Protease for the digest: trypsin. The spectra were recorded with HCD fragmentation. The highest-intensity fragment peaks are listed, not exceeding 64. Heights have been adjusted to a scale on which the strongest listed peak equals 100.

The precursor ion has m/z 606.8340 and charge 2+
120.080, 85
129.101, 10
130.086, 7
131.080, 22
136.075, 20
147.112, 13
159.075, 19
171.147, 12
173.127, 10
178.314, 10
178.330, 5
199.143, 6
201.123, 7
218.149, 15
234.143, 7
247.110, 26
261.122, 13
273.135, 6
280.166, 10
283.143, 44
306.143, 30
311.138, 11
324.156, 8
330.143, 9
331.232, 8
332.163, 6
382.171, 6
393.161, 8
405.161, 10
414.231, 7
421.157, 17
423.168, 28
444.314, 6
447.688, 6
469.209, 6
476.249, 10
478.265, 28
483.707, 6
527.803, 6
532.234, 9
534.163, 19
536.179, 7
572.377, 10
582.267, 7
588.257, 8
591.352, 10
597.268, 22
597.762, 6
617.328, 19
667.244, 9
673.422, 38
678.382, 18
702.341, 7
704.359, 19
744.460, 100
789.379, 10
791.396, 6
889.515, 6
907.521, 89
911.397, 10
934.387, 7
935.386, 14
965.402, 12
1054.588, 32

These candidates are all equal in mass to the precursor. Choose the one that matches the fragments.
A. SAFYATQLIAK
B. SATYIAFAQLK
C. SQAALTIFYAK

(A)

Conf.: secure
Explained peaks: y7 at 744.46, y8 at 907.52, F immonium at 120.08, internal FY-CO at 283.14, y6 at 673.42, y9 at 1054.59, b3 at 306.14, a2 at 131.08, Y immonium at 136.08, b2 at 159.08, y2 at 218.15, y1 at 147.11, internal FY at 311.14, y1-H2O at 129.10, y5 at 572.38, y3 at 331.23, y2-NH3 at 201.12, y1-NH3 at 130.09, internal ATQL at 414.23, y8-H2O at 889.52, b4 at 469.21, y4 at 444.31, y9++ at 527.80